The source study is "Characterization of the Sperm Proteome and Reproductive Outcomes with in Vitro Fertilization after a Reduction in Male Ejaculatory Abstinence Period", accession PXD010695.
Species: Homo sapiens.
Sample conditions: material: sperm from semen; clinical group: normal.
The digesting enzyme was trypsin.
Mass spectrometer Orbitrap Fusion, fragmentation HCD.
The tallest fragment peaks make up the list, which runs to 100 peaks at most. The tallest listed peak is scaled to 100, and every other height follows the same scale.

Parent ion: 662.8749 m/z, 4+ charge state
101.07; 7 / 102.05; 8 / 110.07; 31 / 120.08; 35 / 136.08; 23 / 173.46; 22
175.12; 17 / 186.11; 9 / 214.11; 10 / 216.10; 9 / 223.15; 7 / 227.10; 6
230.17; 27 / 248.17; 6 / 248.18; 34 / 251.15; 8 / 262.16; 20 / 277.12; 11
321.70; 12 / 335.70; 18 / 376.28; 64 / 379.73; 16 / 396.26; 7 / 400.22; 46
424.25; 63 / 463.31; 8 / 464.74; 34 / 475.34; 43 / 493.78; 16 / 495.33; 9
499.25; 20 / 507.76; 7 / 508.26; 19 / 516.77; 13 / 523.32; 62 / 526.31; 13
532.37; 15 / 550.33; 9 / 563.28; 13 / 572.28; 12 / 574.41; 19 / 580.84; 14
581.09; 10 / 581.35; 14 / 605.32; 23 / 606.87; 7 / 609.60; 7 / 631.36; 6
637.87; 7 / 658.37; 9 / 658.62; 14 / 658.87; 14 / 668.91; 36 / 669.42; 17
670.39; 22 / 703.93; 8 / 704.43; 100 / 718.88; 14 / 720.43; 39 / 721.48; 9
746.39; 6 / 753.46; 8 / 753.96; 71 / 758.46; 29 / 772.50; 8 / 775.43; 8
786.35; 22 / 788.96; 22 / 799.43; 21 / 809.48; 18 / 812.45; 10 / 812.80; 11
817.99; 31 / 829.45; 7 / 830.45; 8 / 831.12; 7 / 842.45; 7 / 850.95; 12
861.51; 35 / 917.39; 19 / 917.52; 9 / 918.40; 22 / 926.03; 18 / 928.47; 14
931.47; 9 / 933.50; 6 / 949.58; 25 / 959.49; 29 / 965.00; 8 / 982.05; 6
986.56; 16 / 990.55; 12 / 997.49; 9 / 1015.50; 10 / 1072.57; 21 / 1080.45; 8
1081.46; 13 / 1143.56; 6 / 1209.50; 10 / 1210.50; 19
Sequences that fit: {"(tmt)-LDSGK(succ)ELHINLIPNK(tmt)QDR": "35%", "other": "65%"}
Measured neutral mass: 2647.470 Da
Annotated peaks:
ion	m/z
imm(Q)	101.07
imm(E)	102.05
imm(H)	110.07
y(1)	175.12
intact tag	230.17
y(6)++	493.78
y(11)+++	526.31
y(7)++	550.33
b(8)++	605.32
y(8)++	606.87
precursor-H2O++++	658.37
precursor-NH3++++	658.62
precursor-NH3++++ isotope	658.87
b(10)++	718.88
y(10)++	720.43
b(11)++	775.43
y(11)++	788.96
b(5)	830.45
b(6)	959.49
y(6)	986.56
b(7)	1072.57